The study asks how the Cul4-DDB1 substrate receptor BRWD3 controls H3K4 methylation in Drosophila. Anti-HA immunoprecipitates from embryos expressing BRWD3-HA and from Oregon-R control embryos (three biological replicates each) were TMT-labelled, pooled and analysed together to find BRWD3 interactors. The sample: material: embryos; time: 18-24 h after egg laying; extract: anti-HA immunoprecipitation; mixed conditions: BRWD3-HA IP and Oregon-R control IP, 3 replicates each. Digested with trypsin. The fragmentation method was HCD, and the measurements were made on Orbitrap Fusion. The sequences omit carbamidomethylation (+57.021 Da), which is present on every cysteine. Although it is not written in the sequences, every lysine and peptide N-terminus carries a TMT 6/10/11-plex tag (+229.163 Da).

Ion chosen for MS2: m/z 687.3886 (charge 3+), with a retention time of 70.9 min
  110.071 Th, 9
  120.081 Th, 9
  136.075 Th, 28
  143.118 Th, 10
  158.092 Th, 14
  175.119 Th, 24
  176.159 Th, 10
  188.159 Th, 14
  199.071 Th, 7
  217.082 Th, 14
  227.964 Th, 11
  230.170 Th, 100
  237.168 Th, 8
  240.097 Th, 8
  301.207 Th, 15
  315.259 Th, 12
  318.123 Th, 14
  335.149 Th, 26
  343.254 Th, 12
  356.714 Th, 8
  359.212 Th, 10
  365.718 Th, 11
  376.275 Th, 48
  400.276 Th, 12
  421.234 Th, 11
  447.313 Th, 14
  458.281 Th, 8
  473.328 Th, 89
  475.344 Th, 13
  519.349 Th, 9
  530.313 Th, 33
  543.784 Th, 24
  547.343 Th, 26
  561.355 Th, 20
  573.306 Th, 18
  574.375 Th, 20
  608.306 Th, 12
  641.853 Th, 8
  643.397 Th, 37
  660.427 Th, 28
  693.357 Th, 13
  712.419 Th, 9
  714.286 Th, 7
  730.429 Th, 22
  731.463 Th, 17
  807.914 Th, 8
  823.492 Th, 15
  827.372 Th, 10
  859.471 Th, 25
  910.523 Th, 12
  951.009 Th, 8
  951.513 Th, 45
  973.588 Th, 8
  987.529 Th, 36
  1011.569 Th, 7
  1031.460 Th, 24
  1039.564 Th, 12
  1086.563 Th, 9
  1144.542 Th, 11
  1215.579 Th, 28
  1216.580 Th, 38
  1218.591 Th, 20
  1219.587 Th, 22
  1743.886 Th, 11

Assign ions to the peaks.
376.275 y(1), 473.328 y(2), 237.168 y(2)(2+), 574.375 y(3), 301.207 b(1), 530.313 b(3), 643.397 b(4), 730.429 b(5), 859.471 b(6), 987.529 b(7), 712.419 b(5)-H2O, 230.170 intact tag

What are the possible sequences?
ATQLSEQLGSELTPK
Match probability: 90%

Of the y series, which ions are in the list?
y1, y2 and y3.

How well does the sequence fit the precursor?
Using the theoretical m/z of 687.3928, one obtains an error of -6.2 ppm.